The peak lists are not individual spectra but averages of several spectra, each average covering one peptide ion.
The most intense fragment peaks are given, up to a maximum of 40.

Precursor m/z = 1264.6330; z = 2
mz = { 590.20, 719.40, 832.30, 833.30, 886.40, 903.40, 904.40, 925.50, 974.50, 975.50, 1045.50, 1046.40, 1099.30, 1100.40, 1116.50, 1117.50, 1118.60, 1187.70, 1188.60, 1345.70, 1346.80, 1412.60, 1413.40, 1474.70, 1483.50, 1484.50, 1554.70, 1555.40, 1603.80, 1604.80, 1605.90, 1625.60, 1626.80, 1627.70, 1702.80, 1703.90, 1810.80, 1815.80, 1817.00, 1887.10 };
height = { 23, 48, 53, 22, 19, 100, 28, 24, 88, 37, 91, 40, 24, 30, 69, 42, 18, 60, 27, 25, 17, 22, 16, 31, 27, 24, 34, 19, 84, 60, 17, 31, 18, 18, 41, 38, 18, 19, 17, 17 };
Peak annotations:
| m/z | ion |
|---|---|
| 590.20 | y5 |
| 719.40 | y6 |
| 832.30 | y7 |
| 833.30 | y7 iso1 |
| 886.40 | y8-NH3 |
| 903.40 | y8 |
| 904.40 | y8 iso1 |
| 925.50 | b9 |
| 974.50 | y9 |
| 975.50 | y9 iso1 |
| 1045.50 | y10 |
| 1046.40 | y10 iso1 |
| 1100.40 | y22^2 |
| 1116.50 | y11 |
| 1117.50 | y11 iso1 |
| 1187.70 | y12 |
| 1188.60 | y12 iso1 |
| 1345.70 | y14 |
| 1346.80 | y14 iso1 |
| 1412.60 | b14 |
| 1413.40 | b14 iso1 |
| 1474.70 | y15 |
| 1483.50 | b15 |
| 1484.50 | b15 iso1 |
| 1554.70 | b16 |
| 1603.80 | y16 |
| 1604.80 | y16 iso1 |
| 1625.60 | b17 |
| 1702.80 | y17 |
| 1703.90 | y17 iso1 |
| 1815.80 | y18 |
| 1817.00 | y18 iso1 |
| 1887.10 | y19 |
Putative peptide: VTQQNAALVEESAAAAAALEEQASR (confident)
Mods: none; Molecular formula: C104H174N32O41; Calculated monoisotopic mass: 2527.2514 Da; Intensity explained: 91%; Cleavages seen: 15 of 24; Protein: Methyl-accepting chemotaxis protein I (tsr, P02942); Protein positions: 483-507; Stretches of unproven order: V1-Q3, Q4-A6, S12-A13, E21-R25

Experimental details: The origin of the sample is Escherichia coli. Fragmentation: CID. Expect fragment mass errors of up to 0.5 m/z.